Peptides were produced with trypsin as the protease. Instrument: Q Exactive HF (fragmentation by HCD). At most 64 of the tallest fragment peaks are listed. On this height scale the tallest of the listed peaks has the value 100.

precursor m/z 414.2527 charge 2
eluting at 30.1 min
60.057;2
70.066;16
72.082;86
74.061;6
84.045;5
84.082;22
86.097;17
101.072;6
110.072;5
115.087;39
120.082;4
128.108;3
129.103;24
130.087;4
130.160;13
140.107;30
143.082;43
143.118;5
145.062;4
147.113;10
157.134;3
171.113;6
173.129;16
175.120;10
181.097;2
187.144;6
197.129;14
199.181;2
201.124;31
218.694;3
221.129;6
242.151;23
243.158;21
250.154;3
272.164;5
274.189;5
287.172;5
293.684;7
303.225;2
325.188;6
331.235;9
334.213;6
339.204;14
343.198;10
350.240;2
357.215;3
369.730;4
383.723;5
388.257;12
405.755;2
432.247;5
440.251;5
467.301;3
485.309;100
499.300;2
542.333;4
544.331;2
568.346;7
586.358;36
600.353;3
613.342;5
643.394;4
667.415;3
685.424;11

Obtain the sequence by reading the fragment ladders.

With m/z 414.2527 and charge 2+, the precursor has a neutral mass of 826.491 Da.

y ladder from the C-terminus, baseline water + proton = 19.018:
y1 147.113: +128.095 = K
y(n) 331.235: +184.122 = perhaps A + L/I (order unknown)
y(n) 388.257: +57.022 = G
y(n) 485.309: +97.052 = P
y(n) 586.358: +101.049 = T
y(n) 685.424: +99.066 = V
Between the last y ion and the whole peptide (MH+): 142.07 = tentatively A + A

With a proton (1.007) as the starting point, the b ladder from the N-terminus reads:
b2 143.082: +142.075 = tentatively A + A
b3 242.151: +99.069 = V
b4 343.198: +101.047 = T
b5 440.251: +97.053 = P
From the final b ion to the full peptide (MH+, water subtracted): 369.24 = an open gap

What the steps support is {142.075}VTPG{184.122}K; they leave the rest open.

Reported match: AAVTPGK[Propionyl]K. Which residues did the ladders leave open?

- AA: calculated 142.074, observed 142.075
- K[Propionyl]: calculated 184.121, observed 184.122
The whole peptide comes to 826.491 Da, against 826.491 measured.

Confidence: 0.90
Ion assignments:
- imm P, 70.066
- imm V, 72.082
- imm T, 74.061
- imm K-NH3, 84.082
- a2, 115.087
- y1-H2O, 129.103
- y1-NH3, 130.087
- b2, 143.082
- internal-AV-CO, 143.118
- y1, 147.113
- internal-AV, 171.113
- internal-VT-CO, 173.129
- internal-VT, 201.124
- b3, 242.151
- y4++, 243.158
- y5++, 293.684
- b4-H2O, 325.188
- y2, 331.235
- y6-H2O++, 334.213
- internal-PGK[Propionyl], 339.204
- b4, 343.198
- y7-H2O++, 369.730
- y3, 388.257
- b5, 440.251
- y4-H2O, 467.301
- y4, 485.309
- y5-H2O, 568.346
- y5, 586.358
- y6-H2O, 667.415
- y6, 685.424